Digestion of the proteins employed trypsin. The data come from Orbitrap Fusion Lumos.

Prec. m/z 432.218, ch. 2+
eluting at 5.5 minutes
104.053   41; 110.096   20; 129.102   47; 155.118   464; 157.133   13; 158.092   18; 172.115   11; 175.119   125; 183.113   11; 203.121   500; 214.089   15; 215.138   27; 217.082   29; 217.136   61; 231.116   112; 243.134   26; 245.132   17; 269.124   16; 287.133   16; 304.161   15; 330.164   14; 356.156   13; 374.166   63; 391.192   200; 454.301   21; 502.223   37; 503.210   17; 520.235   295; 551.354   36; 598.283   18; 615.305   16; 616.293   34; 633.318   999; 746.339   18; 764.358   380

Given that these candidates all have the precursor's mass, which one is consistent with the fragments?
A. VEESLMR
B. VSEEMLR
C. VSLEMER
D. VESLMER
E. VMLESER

E

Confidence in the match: 0.99
Identified fragments: y1 = 175.119; y2 = 304.161; y3 = 391.192; y4 = 520.235; y5 = 633.318; y6 = 764.358; b2 = 231.116; y1-NH3 = 158.092; y2-NH3 = 287.133; y3-NH3 = 374.166; y4-H2O = 502.223; y4-NH3 = 503.210; y5-H2O = 615.305; y5-NH3 = 616.293; a2 = 203.121; internal LE-CO = 215.138; internal ES = 217.082; internal ML-CO = 217.136; internal LE = 243.134; internal ML = 245.132; internal LES = 330.164; imm(M) = 104.053